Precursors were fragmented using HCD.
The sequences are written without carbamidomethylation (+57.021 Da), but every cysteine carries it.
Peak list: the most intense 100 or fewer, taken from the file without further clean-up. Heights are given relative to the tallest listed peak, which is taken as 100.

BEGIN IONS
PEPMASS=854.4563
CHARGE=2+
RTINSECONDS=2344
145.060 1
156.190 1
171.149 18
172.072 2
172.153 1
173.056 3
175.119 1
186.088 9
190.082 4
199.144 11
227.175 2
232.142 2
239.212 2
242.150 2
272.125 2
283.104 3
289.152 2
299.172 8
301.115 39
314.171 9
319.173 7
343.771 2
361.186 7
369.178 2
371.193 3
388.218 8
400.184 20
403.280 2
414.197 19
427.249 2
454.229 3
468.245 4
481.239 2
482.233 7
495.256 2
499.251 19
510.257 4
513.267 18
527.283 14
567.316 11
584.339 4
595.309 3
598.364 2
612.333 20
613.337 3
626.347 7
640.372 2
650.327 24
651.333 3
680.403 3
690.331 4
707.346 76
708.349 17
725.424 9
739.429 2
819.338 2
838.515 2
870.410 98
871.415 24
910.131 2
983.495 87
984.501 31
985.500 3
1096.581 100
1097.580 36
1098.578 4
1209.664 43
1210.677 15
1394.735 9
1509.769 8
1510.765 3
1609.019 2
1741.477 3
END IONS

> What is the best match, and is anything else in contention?
1) VVDGQIIIYGPAYSGR [99%]

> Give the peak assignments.
175.119 -> y1, 232.142 -> y2, 319.173 -> y3, 482.233 -> y4, 650.327 -> y6, 707.346 -> y7, 870.410 -> y8, 983.495 -> y9, 1096.581 -> y10, 1209.664 -> y11, 1394.735 -> y13, 1509.769 -> y14, 199.144 -> b2, 314.171 -> b3, 371.193 -> b4, 499.251 -> b5, 612.333 -> b6, 725.424 -> b7, 481.239 -> b5-H2O, 595.309 -> b6-NH3, 171.149 -> a2, 584.339 -> a6, 145.060 -> internal-SG, 173.056 -> internal-DG, 186.088 -> internal-GQ, 227.175 -> internal-II, 242.150 -> internal-QI, 272.125 -> internal-VDG, 299.172 -> internal-GQI, 301.115 -> internal-DGQ, 400.184 -> internal-VDGQ, 414.197 -> internal-DGQI, 172.153 -> a2 M+1, 613.337 -> b6 M+1, 651.333 -> y6 M+1, 708.349 -> y7 M+1, 871.415 -> y8 M+1, 984.501 -> y9 M+1, 985.500 -> y9 M+2, 1097.580 -> y10 M+1, 1098.578 -> y10 M+2, 1210.677 -> y11 M+1, 1510.765 -> y14 M+1

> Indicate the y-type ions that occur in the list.
y1, y2, y3, y4, y6, y7, y8, y9, y10, y11, y13 and y14.

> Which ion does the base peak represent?
The ion at m/z 1096.581 is y10, corresponding to the last 10 residues (IIYGPAYSGR), charge 1+.